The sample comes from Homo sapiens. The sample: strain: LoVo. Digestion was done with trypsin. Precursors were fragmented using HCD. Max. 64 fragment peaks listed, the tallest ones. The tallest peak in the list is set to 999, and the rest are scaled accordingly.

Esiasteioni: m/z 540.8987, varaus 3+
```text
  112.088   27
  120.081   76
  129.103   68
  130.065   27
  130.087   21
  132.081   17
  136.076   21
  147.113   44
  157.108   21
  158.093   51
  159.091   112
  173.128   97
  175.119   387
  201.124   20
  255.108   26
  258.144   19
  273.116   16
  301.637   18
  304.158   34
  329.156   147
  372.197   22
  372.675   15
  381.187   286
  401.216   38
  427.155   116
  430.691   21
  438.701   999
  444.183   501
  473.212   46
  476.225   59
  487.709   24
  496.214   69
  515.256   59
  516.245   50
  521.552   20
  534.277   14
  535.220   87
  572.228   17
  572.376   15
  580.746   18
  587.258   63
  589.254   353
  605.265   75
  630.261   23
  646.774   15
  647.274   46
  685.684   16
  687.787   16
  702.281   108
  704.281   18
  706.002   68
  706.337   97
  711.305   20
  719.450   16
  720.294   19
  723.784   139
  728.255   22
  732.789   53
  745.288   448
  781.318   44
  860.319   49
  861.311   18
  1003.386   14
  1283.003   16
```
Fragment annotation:
y1 175.119
y3 476.225
y4 605.265
y5++ 381.187
y6++ 438.701
y7++ 496.214
y8++ 589.254
y10++ 704.281
y11++ 732.789
b3 329.156
b4 444.183
b5 630.261
b6 745.288
b7 860.319
b11++ 723.784
y1-H2O 157.108
y1-NH3 158.093
y2-NH3 273.116
y4-H2O 587.258
y5-NH3++ 372.675
y8-NH3++ 580.746
b4-NH3 427.155
b6-NH3 728.255
prec-NH3+++ 535.220
Imm-R-NH3 112.088
Imm-W 159.091
Sequences that fit:
- RGDDWN(deam)DREWDR [99%]
Theoretical neutral mass: 1619.6713 Da
Mass error: +1.8 ppm
Intensity explained: 76%
Protein: Serrate RNA effector molecule homolog (SRRT, Q9BXP5)
Species: Homo sapiens
Residues whose order the peaks leave open: W10-D11